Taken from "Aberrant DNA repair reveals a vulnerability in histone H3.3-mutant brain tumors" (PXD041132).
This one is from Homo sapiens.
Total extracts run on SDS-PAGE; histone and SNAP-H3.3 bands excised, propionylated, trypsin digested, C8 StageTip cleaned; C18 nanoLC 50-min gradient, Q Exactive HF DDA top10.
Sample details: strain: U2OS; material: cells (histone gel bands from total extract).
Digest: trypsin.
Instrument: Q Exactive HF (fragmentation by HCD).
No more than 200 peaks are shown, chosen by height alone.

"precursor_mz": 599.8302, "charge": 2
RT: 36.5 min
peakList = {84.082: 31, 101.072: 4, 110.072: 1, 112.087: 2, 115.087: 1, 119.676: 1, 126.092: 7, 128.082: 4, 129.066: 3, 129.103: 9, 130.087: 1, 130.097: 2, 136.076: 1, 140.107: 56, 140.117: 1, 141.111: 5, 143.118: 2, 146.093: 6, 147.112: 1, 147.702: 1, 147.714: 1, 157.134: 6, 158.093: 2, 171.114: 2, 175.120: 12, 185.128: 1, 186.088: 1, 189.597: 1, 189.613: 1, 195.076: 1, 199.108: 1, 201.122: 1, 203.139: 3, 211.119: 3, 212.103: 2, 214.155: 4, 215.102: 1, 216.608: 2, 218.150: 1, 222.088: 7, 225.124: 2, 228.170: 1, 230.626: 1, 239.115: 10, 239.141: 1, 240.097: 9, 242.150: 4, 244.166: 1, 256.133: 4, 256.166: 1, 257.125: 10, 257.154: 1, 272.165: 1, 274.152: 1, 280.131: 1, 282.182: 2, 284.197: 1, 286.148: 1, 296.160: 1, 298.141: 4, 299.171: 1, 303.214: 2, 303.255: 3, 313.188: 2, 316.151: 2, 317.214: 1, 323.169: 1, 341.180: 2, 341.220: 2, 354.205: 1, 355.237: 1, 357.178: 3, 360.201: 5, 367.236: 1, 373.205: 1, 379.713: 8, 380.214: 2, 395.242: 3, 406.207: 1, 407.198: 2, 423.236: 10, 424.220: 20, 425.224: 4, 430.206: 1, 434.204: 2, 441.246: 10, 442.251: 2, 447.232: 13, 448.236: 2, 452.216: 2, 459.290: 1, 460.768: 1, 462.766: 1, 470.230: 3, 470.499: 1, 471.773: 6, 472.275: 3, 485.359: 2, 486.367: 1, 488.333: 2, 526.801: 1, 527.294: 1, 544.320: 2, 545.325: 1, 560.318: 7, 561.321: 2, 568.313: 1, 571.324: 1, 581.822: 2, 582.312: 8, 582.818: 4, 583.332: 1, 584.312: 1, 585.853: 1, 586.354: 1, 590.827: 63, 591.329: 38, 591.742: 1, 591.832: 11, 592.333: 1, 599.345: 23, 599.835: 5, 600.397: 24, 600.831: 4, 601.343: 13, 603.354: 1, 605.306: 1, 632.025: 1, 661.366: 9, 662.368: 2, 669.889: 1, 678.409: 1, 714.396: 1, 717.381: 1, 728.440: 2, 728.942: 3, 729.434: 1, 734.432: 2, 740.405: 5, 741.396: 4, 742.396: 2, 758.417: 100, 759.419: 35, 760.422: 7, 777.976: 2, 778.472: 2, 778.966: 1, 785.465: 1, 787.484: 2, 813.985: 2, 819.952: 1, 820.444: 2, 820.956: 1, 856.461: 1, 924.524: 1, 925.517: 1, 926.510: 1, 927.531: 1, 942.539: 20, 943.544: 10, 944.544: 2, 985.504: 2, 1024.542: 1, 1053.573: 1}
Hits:
* QQK(+56.03)PTLSGQR (confidence 90%)
Intensity explained: 57% | Backbone bonds with an ion: 7 of 9 | Source protein: eIF5-mimic protein 2 (BZW1, Q7L1Q6) | Protein positions: 6-15 | Residues whose order the peaks leave open: G8-Q9
Annotated peaks: 175.120 = y1, 360.201 = y3, 447.232 = y4, 560.318 = y5, 661.366 = y6, 758.417 = y7, 379.713 = y7^2+, 942.539 = y8, 471.773 = y8^2+, 257.125 = b2, 441.246 = b3, 1024.542 = b9, 158.093 = y1-NH3, 286.148 = y2-NH3, 430.206 = y4-NH3, 740.405 = y7-H2O, 741.396 = y7-NH3, 924.524 = y8-H2O, 925.517 = y8-NH3, 462.766 = y8-H2O^2+, 1053.573 = y9-NH3, 526.801 = y9-H2O^2+, 527.294 = y9-NH3^2+, 239.115 = b2-H2O, 240.097 = b2-NH3, 423.236 = b3-H2O, 424.220 = b3-NH3, 101.072 = a1, 590.827 = prec-H2O^2+, 599.835 = prec^2+, 171.114 = int. PT-CO, 186.088 = int. GQ, 199.108 = int. PT, 201.122 = int. LS, 282.182 = int. K(+56.03)P, 313.188 = int. QK(+56.03), 112.087 = immonium R-NH3, 380.214 = y7^2+ M+1, 425.224 = b3-NH3 M+1, 442.251 = b3 M+1, 448.236 = y4 M+1, 472.275 = y8^2+ M+1, 561.321 = y5 M+1, 591.329 = prec-H2O^2+ M+1, 591.832 = prec-H2O^2+ M+2, 592.333 = prec-H2O^2+ M+3, 662.368 = y6 M+1, 742.396 = y7-NH3 M+1, 759.419 = y7 M+1, 760.422 = y7 M+2, 943.544 = y8 M+1, 944.544 = y8 M+2